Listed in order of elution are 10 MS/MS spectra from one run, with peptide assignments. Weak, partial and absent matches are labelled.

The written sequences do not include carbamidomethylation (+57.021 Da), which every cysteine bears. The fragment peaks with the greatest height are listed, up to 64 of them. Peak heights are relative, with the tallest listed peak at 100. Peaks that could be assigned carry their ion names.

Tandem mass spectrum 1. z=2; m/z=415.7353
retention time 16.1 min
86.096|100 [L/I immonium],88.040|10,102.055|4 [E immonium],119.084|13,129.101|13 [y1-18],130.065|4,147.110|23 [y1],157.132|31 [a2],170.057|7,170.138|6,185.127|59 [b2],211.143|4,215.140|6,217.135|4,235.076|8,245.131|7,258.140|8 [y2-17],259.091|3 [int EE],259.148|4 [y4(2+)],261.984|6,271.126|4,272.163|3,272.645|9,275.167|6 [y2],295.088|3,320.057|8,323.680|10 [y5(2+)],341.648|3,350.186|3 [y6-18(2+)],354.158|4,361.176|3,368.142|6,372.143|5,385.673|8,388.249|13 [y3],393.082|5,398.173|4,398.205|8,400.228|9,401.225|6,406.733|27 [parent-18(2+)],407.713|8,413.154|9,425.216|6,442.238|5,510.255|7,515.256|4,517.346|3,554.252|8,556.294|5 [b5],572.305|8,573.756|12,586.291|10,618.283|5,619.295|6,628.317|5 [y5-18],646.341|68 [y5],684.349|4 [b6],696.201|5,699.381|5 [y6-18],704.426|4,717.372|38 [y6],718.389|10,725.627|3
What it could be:
1. LAEEIQK (0.99)
Theoretical neutral mass: 829.4545 Da
Bonds covered: 6 of 6

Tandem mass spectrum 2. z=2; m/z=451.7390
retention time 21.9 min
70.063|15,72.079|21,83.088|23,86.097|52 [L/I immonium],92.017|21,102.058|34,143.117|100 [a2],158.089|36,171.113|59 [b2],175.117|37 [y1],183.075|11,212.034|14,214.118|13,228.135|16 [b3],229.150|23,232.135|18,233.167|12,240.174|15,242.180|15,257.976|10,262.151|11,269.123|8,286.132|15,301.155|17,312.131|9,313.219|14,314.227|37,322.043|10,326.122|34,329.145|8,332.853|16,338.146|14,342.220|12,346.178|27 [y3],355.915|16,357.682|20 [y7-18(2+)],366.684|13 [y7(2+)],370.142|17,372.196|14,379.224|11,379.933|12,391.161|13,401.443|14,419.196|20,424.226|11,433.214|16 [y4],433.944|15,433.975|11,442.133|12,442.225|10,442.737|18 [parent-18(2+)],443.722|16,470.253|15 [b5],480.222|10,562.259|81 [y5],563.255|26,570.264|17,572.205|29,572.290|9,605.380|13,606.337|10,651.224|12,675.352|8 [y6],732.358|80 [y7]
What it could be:
1. GLGLESNGR (0.99)
Theoretical neutral mass: 901.4617 Da
Bonds covered: 6 of 8

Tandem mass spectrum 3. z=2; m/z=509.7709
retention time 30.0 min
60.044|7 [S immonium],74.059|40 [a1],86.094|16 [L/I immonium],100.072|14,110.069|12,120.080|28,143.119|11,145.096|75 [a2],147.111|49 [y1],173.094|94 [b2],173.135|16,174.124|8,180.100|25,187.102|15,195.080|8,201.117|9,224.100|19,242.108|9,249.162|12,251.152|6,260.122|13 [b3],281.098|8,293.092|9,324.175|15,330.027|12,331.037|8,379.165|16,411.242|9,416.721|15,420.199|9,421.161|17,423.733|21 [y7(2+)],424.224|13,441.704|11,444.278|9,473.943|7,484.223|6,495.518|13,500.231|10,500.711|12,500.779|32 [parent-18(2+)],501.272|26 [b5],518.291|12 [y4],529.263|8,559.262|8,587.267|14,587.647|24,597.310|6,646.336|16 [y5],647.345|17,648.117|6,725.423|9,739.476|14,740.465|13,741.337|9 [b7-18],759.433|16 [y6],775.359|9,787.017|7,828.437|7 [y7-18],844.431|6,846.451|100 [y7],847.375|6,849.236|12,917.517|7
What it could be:
1. TASLQEELK (0.90)
Theoretical neutral mass: 1017.5342 Da
Bonds covered: 5 of 8

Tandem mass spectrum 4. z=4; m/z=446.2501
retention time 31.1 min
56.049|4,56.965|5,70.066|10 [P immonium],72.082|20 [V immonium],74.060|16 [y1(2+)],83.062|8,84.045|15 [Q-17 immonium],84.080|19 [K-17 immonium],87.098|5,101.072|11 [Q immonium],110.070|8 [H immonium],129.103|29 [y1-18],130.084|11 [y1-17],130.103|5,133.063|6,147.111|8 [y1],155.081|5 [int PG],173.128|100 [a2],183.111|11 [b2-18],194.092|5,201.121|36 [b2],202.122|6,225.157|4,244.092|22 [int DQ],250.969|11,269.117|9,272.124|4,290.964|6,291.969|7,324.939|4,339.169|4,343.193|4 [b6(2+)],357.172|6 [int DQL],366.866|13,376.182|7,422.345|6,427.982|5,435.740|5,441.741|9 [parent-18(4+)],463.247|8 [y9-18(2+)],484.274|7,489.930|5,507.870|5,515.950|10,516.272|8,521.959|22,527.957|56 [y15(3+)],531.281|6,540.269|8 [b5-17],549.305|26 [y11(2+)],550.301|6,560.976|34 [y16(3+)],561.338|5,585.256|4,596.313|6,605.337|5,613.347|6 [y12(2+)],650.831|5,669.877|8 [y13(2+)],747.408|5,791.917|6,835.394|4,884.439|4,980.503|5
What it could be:
1. TVDQLKPGTSGHTLTVK (0.90)
Theoretical neutral mass: 1780.9683 Da
Bonds covered: 6 of 16

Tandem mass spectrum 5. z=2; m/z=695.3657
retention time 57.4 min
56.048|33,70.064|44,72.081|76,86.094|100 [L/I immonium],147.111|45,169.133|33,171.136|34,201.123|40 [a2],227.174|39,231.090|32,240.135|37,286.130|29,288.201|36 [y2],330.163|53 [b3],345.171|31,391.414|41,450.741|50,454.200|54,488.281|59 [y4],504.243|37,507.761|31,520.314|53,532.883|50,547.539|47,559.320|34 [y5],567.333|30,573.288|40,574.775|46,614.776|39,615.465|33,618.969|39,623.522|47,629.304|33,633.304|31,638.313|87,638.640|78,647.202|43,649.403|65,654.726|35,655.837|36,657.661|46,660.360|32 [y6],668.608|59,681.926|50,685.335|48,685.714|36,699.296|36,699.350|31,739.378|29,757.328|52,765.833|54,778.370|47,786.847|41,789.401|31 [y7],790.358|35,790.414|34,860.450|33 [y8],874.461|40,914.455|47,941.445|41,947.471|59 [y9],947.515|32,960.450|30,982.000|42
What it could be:
1. DLTISAETAAELR (0.99)
Theoretical neutral mass: 1388.7147 Da
Bonds covered: 8 of 12

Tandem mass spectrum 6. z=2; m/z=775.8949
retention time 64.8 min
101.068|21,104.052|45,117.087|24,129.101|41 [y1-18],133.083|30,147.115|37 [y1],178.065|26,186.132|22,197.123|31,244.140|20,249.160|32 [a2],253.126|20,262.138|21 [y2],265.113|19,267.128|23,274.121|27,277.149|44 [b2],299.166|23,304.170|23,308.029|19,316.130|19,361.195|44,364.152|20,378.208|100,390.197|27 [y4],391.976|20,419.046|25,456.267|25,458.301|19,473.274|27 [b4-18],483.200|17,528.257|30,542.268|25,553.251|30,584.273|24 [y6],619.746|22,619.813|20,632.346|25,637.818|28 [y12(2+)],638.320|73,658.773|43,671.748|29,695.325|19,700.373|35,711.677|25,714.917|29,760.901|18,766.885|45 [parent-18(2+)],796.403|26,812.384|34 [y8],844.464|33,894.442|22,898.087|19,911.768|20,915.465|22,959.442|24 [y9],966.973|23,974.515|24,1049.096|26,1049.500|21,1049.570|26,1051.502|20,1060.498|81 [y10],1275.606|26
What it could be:
1. LYTLTFDLGHAGDK (0.99)
Theoretical neutral mass: 1549.7777 Da
Bonds covered: 8 of 13

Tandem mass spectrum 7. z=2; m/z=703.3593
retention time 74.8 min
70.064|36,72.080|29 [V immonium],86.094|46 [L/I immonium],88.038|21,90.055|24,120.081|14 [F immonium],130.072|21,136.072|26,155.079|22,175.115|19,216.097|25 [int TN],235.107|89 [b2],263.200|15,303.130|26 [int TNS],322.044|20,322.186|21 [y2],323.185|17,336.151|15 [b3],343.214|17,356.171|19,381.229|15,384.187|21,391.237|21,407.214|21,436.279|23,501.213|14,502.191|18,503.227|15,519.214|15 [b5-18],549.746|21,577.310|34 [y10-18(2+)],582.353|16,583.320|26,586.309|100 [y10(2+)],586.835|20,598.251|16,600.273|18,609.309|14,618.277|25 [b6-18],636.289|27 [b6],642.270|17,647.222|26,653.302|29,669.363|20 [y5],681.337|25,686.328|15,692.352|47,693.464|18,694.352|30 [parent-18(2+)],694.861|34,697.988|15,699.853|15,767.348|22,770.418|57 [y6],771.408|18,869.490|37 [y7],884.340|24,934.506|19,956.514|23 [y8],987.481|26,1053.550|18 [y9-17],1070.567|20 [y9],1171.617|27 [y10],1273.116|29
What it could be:
1. YATNSVTSFLFR (0.99)
Theoretical neutral mass: 1404.7038 Da
Bonds covered: 7 of 11

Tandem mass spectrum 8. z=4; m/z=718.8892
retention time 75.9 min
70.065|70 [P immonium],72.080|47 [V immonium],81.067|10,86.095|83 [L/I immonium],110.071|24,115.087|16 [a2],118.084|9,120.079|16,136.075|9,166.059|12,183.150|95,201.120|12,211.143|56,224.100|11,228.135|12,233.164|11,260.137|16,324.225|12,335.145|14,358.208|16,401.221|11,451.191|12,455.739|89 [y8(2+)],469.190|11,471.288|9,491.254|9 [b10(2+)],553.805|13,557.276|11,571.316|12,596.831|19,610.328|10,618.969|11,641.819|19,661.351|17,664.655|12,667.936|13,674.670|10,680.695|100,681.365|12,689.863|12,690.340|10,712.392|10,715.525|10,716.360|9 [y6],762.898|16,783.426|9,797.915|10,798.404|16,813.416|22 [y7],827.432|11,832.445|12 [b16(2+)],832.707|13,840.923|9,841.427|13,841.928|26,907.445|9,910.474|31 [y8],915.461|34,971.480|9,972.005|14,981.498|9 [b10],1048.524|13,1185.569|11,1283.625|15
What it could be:
1. AAVAWEAGKPLVIEEVEVAPPQANEVR (0.60)

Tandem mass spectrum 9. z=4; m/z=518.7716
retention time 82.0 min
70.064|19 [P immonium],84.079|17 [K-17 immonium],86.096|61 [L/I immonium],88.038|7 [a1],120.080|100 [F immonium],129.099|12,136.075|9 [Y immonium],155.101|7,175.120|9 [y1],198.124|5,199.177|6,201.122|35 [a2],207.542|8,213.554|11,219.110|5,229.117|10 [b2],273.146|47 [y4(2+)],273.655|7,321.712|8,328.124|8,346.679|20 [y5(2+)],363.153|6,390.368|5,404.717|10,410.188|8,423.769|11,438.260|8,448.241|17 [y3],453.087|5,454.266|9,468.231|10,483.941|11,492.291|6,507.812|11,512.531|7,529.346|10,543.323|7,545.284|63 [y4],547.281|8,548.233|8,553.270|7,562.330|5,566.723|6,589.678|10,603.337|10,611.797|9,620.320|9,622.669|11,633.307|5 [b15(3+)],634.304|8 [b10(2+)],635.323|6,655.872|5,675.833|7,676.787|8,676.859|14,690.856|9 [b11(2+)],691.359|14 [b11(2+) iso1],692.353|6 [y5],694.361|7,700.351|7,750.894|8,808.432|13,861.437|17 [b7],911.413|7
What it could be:
1. DLKEEFVKDYIFPCLR (0.90)
Theoretical neutral mass: 2071.0448 Da
Bonds covered: 7 of 15

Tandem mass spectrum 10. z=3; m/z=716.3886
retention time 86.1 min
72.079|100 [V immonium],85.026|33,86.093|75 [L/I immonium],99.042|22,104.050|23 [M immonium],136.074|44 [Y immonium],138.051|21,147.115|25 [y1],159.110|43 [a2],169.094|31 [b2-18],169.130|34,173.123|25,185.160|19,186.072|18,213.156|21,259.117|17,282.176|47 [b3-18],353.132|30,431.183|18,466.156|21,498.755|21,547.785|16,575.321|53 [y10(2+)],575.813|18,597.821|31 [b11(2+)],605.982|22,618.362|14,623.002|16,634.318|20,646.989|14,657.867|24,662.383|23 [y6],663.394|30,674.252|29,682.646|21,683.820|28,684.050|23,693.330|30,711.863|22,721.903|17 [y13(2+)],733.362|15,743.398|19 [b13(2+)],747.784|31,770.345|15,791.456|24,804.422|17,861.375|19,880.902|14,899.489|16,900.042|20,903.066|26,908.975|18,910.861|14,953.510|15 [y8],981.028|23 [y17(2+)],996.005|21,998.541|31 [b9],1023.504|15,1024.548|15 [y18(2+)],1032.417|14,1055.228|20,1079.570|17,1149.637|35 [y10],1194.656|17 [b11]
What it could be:
1. VSLLEYHGVPVYQSLAMLK (0.90)
Theoretical neutral mass: 2146.1496 Da
Bonds covered: 7 of 18

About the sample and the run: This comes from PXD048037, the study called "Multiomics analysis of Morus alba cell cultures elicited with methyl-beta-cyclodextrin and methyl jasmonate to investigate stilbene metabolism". Taxonomy: Morus alba. Conditions of this sample: material: suspension culture cells; extract: total protein, phenol extraction, tryptic digest; time: 24 h. The proteins had been digested by trypsin. Fragment spectra were generated by CID and measured on 6550 iFunnel Q-TOF LC/MS.